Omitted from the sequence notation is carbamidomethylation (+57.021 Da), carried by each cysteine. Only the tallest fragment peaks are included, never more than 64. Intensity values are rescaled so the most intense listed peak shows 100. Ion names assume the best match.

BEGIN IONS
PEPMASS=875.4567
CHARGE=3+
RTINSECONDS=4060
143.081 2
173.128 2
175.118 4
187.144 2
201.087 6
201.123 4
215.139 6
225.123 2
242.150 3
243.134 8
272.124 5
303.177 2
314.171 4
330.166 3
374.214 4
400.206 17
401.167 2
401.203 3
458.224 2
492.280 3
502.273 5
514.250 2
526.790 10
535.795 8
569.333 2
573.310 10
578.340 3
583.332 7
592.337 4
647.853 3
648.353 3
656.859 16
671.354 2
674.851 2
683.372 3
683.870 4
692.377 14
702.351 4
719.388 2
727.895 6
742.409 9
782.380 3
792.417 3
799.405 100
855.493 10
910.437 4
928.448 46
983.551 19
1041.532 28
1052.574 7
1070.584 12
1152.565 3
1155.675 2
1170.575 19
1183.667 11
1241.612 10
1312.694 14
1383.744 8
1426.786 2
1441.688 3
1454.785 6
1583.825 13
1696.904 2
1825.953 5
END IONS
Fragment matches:
y1 175.118
y2 303.177
y3 374.214
y4 502.273
y5 573.310
y6 702.351
y7 799.405
y7(2+) 400.206
y8 928.448
y9 1041.532
y10 1170.575
y11 1241.612
y13 1441.688
b2 215.139
b6 742.409
b7 855.493
b8 983.551
b8(2+) 492.280
b9 1070.584
b9(2+) 535.795
b10 1183.667
b10(2+) 592.337
b11(2+) 656.859
b12 1383.744
b12(2+) 692.377
b13 1454.785
b13(2+) 727.895
b14 1583.825
b14(2+) 792.417
b15 1696.904
b16 1825.953
y7-NH3 782.380
y8-H2O 910.437
y10-H2O 1152.565
b9-H2O 1052.574
b9-H2O(2+) 526.790
b10-H2O(2+) 583.332
b11-H2O(2+) 647.853
b12-H2O(2+) 683.372
b12-NH3(2+) 683.870
b13-NH3(2+) 719.388
a2 187.144
a10 1155.675
a13 1426.786
int AA 143.081
int SL-CO 173.128
int EA 201.087
int SL 201.123
int LE-H2O 225.123
int LQ 242.150
int LE 243.134
int EAA 272.124
int LEA 314.171
int SLE 330.166
int EAAE 401.167
int SLEA 401.203
int ELQS 458.224
b11-H2O(2+)+i 648.353
Match: TLERLELQSLEAAEIEPEAQAQR (0.99)
Calculated monoisotopic mass: 2623.3453 Da
Share of listed intensity explained: 96%
Bond coverage: 18 of 22
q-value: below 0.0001
Protein: Serine/threonine-protein kinase 11-interacting protein (STK11IP, Q8N1F8)
Species: Homo sapiens
Measured neutral mass: 2623.348 Da
Order not fixed by the main ion series: T1-L2, E3-E6

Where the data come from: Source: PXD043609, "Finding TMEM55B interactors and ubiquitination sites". The sample was sourced from Homo sapiens. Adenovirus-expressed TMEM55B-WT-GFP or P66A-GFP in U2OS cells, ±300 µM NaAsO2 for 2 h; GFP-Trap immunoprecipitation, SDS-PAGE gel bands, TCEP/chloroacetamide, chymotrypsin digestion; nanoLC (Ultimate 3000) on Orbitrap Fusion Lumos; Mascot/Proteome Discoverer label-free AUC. Sample details: strain: U2OS; material: cells; genotype: overexpression of TMEM55B-GFP; extract: GFP immunoprecipitation, gel bands. Precursors were fragmented using HCD; instrument: Orbitrap Fusion Lumos.